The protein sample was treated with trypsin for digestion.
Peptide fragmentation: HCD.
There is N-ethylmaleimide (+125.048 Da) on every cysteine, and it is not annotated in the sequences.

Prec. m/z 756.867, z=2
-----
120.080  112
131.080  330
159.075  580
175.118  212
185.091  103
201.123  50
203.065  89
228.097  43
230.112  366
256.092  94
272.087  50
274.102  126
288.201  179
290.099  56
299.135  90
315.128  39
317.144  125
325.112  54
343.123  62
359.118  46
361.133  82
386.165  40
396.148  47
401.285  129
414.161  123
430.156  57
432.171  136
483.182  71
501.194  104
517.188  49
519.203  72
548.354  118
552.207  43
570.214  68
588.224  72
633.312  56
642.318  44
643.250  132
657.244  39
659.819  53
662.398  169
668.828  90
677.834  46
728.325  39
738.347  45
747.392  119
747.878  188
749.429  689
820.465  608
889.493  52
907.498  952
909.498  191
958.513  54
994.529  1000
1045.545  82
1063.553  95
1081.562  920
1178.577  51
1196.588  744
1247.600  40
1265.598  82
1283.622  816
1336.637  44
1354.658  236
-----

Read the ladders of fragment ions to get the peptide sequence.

From precursor m/z 756.867 and charge 2+, the neutral mass comes to 1511.719 Da.

y series read C-terminus first; origin at water plus a proton (19.018):
y1 175.118: +156.100 = R
y2 288.201: +113.083 = L/I
y3 401.285: +113.084 = L/I
y4 548.354: +147.069 = F
y5 662.398: +114.044 = N
y6 749.429: +87.031 = S
y7 820.465: +71.036 = A
y8 907.498: +87.033 = S
y9 994.529: +87.031 = S
y10 1081.562: +87.033 = S
y11 1196.588: +115.026 = D
y12 1283.622: +87.034 = S
y13 1354.658: +71.036 = A
Spacing between the final y ion and MH+: 158.07 = a gap (could be A + S, or G + T, in either order)

The b series goes from the N-terminus, and its starting value is a proton (1.007):
b2 159.075: +158.068 = a gap (could be A + S, or G + T, in either order)
b3 230.112: +71.037 = A
b4 317.144: +87.032 = S
b5 432.171: +115.027 = D
b6 519.203: +87.032 = S

Together the steps give (158.068 Da)ASDSSSASNFLLR, with each open stretch written as its mass. I and L are not distinguished.

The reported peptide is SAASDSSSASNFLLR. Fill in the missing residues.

- SA: calculated 158.069, observed 158.068
Total: 1511.722 Da calculated, 1511.719 Da from the precursor.

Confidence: confident
Matched peaks: y9 at 994.529 | y8 at 907.498 | y10 at 1081.562 | y12 at 1283.622 | y11 at 1196.588 | y6 at 749.429 | y7 at 820.465 | b2 at 159.075 | b3 at 230.112 | a2 at 131.080 | y13 at 1354.658 | y1 at 175.118 | y2 at 288.201 | y5 at 662.398 | b5 at 432.171 | y3 at 401.285 | internal-ASD at 274.102 | b4 at 317.144 | b5-H2O at 414.161 | y4 at 548.354 | Imm-F at 120.080 | b6-H2O at 501.194 | y10-H2O at 1063.553 | internal-ASD-H2O at 256.092 | y13-H2O 2+ at 668.828 | b4-H2O at 299.135 | internal-SD at 203.065 | internal-ASDS at 361.133 | y12-H2O at 1265.598 | b6 at 519.203 | b7-H2O at 588.224 | internal-SDS at 290.099 | y12-H2O 2+ at 633.312 | y8-H2O at 889.493 | y11-H2O at 1178.577 | internal-SDS-H2O at 272.087 | y13 2+ at 677.834 | y12 2+ at 642.318 | y13-H2O at 1336.637